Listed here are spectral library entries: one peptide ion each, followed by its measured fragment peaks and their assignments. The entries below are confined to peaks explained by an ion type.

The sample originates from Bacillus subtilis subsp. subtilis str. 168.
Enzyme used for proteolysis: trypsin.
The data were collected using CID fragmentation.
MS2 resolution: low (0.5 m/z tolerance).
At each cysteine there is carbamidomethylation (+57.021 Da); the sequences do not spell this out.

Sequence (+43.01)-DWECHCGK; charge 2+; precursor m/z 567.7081
364.17 ... 16 y3
488.80 ... 100 y7^2
501.19 ... 14 y4
502.36 ... 3 y4 isotope
661.27 ... 27 y5
662.31 ... 5 y5 isotope
771.41 ... 9 b5
790.28 ... 21 y6
791.36 ... 7 y6 isotope
ID confidence: very likely, 85%